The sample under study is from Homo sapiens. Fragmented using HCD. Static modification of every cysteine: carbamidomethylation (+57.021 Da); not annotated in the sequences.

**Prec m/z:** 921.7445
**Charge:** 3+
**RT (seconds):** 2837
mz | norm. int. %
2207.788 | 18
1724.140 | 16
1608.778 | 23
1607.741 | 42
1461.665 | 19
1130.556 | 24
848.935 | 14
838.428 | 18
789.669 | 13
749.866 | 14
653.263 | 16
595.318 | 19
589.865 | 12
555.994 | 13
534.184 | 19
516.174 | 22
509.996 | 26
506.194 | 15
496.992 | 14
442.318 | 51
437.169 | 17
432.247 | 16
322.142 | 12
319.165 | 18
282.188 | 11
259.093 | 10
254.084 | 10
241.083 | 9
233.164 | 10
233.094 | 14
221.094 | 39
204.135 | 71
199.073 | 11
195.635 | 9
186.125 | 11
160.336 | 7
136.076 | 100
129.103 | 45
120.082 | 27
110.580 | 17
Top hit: YGTDNFEESIFSQDYEDKYLDGK 90%
Chemical formula: C123H171N27O46; Mass error: +8.9 ppm; Bonds covered: 10 of 22; Residues the ladder does not order: Y1-G2, N5-I10, F11-D14, Y15-E16, D17-K18, G22-K23
Annotation:
ion	m/z
imm F	120.082
y1-18	129.103
imm Y	136.076
y2-18	186.125
y2	204.135
b2	221.094
int. EE-18	241.083
int. EE	259.093
y3	319.165
b3	322.142
y4	432.247
b4	437.169
int. DNFE	506.194
b5-17	534.184
y5	595.318
y7	838.428
y9	1130.556
y13	1607.741